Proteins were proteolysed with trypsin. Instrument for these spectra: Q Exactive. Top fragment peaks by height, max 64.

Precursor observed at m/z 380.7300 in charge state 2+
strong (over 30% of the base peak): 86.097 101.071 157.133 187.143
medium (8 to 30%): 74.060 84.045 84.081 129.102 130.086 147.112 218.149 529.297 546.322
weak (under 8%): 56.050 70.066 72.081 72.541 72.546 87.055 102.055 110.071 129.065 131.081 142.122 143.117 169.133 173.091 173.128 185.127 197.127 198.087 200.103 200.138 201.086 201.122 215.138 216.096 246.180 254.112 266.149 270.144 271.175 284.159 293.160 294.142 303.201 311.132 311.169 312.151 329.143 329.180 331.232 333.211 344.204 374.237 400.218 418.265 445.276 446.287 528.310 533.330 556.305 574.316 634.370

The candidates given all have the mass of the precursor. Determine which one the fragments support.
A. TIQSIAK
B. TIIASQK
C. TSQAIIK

(A)

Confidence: 0.99
Ion assignments:
a2: 187.143
L/I immonium: 86.097
internal IA-CO: 157.133
Q immonium: 101.071
y1: 147.112
y1-H2O: 129.102
a1: 74.060
y2: 218.149
y5-NH3: 529.297
y5: 546.322
Q-NH3 immonium: 84.045
y1-NH3: 130.086
K-NH3 immonium: 84.081
b2: 215.138
internal IQS-H2O: 311.169
y5-H2O: 528.310
internal IA: 185.127
y4: 418.265
internal IQS: 329.180
internal QSIA: 400.218
internal QS: 216.096
internal QS-H2O: 198.087
y3: 331.232
y2-NH3: 201.122
y2-H2O: 200.138
b2-H2O: 197.127